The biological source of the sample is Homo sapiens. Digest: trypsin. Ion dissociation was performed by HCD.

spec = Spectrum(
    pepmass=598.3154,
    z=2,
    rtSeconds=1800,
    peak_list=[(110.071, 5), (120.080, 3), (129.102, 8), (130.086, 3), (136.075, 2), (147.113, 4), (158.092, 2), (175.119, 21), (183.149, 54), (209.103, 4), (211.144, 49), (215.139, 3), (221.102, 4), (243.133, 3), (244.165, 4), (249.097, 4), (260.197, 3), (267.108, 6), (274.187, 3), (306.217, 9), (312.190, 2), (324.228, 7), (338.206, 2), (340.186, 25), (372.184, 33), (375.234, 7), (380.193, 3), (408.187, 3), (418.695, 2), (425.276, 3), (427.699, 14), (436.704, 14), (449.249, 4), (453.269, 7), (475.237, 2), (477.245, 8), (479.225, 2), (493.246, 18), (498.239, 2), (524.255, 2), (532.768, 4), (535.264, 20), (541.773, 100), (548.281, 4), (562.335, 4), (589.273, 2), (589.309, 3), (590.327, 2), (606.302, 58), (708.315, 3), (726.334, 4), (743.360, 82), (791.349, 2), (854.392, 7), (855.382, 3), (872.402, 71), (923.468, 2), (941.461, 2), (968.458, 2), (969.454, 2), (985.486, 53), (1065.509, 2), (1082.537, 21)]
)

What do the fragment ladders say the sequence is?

At charge 2+, a precursor m/z of 598.3154 gives a neutral mass of 1194.616 Da.

y-ion ladder, read starting at the C-terminus, from H2O plus a proton (19.018):
y1 175.119: +156.101 = R
y2 274.187: +99.068 = V
y3 375.234: +101.047 = T
y4 535.264: +160.030 = C(+57.02)
y5 606.302: +71.038 = A
y6 743.360: +137.058 = H
y7 872.402: +129.042 = E
y8 985.486: +113.084 = L/I
y9 1082.537: +97.051 = P
Remaining mass between the last y ion and MH+: 113.09 = L/I

From the N-terminus, the b series, with one proton (1.007) as its origin:
b2 211.144: +210.137 = maybe L/I + P; order not shown
b3 324.228: +113.084 = L/I
b4 453.269: +129.041 = E
b5 590.327: +137.058 = H

LPLEHAC(cam)TVR matches; calculated mass 1194.618 Da. These steps cannot tell L from I.

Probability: 0.99
Identified fragments: 541.773 [y(9)²⁺], 743.360 [y(6)], 872.402 [y(7)], 606.302 [y(5)], 183.149 [a(2)], 985.486 [y(8)], 211.144 [b(2)], 372.184 [y(6)²⁺], 340.186 [internal PLE], 1082.537 [y(9)], 175.119 [y(1)], 535.264 [y(4)], 493.246 [y(8)²⁺], 436.704 [y(7)²⁺], 427.699 [y(7)-H2O²⁺], 306.217 [b(3)-H2O], 477.245 [internal PLEH], 324.228 [b(3)], 375.234 [y(3)], 854.392 [y(7)-H2O], 453.269 [b(4)], 267.108 [internal EH], 110.071 [imm(H)], 209.103 [internal HA], 249.097 [internal EH-H2O], 532.768 [y(9)-H2O²⁺], 548.281 [internal PLEHA], 562.335 [a(5)], 726.334 [y(6)-NH3], 589.309 [p-H2O²⁺], 243.133 [internal LE], 855.382 [y(7)-NH3], 425.276 [a(4)], 274.187 [y(2)], 215.139 [internal LE-CO], 380.193 [internal LEH], 708.315 [internal PLEHAC(cam)], 158.092 [y(1)-NH3], 589.273 [y(5)-NH3], 590.327 [b(5)], 969.454 [y(8)-NH3 M+1], 1065.509 [y(9)-NH3], 968.458 [y(8)-NH3]